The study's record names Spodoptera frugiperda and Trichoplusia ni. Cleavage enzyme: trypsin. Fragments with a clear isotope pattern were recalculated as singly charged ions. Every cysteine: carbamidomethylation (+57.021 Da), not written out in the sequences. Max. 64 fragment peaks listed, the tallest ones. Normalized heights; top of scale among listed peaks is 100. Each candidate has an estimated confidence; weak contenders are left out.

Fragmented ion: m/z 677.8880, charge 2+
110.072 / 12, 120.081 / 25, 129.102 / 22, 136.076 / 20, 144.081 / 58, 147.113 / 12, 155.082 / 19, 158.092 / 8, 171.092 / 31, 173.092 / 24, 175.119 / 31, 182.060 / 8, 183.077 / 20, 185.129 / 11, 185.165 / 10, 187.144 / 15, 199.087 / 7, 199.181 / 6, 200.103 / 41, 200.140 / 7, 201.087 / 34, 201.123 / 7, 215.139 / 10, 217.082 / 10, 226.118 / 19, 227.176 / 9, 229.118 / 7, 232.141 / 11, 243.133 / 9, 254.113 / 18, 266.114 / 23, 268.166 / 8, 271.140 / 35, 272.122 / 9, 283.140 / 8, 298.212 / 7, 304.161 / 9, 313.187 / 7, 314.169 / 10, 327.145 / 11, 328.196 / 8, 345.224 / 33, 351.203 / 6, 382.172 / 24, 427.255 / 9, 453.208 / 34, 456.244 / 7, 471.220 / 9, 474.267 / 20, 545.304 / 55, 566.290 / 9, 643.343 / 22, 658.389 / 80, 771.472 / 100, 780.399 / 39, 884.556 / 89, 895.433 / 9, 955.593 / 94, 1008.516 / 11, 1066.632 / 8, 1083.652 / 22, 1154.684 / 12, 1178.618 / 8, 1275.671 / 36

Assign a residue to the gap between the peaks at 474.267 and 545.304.
Taking the difference yields 71.037, in agreement with alanine (A), residue mass 71.037.

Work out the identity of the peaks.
{"y1": 175.119, "y2": 232.141, "y3": 345.224, "y4": 474.267, "y5": 545.304, "y6": 658.389, "y7": 771.472, "y8": 884.556, "y9": 955.593, "y10": 1083.652, "y11": 1154.684, "b2": 201.087, "b3": 272.122, "b5": 471.220, "y1-NH3": 158.092, "y3-NH3": 328.196, "y10-NH3": 1066.632, "b2-H2O": 183.077, "b3-H2O": 254.113, "b4-H2O": 382.172, "b5-H2O": 453.208, "b6-H2O": 566.290, "a2": 173.092, "internal AL": 185.129, "internal LL-CO": 199.181, "internal AQ": 200.103, "internal EL-CO": 215.139, "internal LL": 227.176, "internal EL": 243.133, "internal AAQ": 271.140, "internal ALL": 298.212, "internal QAL": 313.187, "internal LAE": 314.169, "internal LLAE": 427.255}

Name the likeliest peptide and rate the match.
EAAQALLLAELGR
Chance of being right: 0.99
Not ruled out: none found

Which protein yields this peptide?
WD repeat-containing protein 7 isoform X1 (LOC118279672, A0A9R0E4A9, Spodoptera frugiperda), residues 1042 to 1054; number of other genes with the same peptide: 2.

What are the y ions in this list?
y1, y2, y3, y4, y5, y6, y7, y8, y9, y10 and y11.